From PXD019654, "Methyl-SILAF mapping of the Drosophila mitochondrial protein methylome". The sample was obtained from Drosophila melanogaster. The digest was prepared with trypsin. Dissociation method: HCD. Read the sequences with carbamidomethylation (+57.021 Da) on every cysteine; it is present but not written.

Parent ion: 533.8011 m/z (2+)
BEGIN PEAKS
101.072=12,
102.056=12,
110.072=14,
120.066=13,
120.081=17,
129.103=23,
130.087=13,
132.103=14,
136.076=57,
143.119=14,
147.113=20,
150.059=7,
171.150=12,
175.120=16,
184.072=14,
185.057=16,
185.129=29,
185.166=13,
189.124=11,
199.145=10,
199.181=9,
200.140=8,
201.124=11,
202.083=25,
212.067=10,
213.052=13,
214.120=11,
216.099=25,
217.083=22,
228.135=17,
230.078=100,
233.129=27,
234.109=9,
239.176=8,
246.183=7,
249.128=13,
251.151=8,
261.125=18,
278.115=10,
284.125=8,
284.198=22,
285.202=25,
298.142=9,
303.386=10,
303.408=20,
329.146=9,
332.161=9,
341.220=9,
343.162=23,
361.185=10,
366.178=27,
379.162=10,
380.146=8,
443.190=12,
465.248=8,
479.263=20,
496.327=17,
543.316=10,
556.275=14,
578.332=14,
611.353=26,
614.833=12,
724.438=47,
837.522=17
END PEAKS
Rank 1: NDIIDHLVK (99%)
Monoisotopic mass: 1065.5819 Da
Precursor mass error: +5.4 ppm
Explained intensity: 38%
Source protein: Small ribosomal subunit protein mS25 (mRpS25, Q9VY28)
Location: 97-105
Taxon: Drosophila melanogaster
Observed mass: 1065.588 Da
Residues whose order the peaks leave open: N1-D2, H6-L7
Identified fragments:
* 110.072 = H immonium
* 129.103 = y1-H2O
* 130.087 = y1-NH3
* 147.113 = y1
* 202.083 = a2
* 212.067 = b2-H2O
* 213.052 = b2-NH3
* 230.078 = b2
* 246.183 = y2
* 343.162 = b3
* 366.178 = internal IDH
* 465.248 = internal DHLV
* 479.263 = internal IIDH
* 496.327 = y4
* 611.353 = y5
* 724.438 = y6
* 837.522 = y7